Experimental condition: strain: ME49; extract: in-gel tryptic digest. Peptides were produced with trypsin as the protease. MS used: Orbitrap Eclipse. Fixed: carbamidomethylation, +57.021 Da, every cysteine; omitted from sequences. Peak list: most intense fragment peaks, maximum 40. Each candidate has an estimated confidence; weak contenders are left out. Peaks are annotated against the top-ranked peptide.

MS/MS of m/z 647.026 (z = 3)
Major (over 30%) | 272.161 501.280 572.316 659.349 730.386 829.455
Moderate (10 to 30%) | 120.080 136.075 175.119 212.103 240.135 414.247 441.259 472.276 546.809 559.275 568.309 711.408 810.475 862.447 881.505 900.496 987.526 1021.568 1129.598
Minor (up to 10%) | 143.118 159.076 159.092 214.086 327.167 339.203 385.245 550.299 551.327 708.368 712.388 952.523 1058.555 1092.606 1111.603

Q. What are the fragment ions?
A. 159.08 -> b2, 175.12 -> y1, 240.14 -> internal PAA, 272.16 -> b3, 327.17 -> internal SPAA, 339.20 -> internal PAAV, 385.25 -> b4, 414.25 -> y4, 472.28 -> b5, 501.28 -> y5, 572.32 -> y6, 659.35 -> y7, 711.41 -> b8, 730.39 -> y8, 810.48 -> b9, 829.46 -> y9, 881.51 -> b10, 900.50 -> y10, 987.53 -> y11, 1021.57 -> b12-H2O, 1058.56 -> y12, 1092.61 -> b13-H2O, 1129.60 -> y13

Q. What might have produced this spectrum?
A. TGLLSPAAVAASAVASASPAAR (secure, 99%)

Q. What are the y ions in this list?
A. y1, y4, y5, y6, y7, y8, y9, y10, y11, y12 and y13.

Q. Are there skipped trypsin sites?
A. No site was missed.

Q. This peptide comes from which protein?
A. NADH:ubiquinone reductase (non-electrogenic) (NDH2-I, A0A125YSM7), residues 71 to 92.

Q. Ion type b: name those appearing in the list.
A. b2, b3, b4, b5, b8, b9 and b10.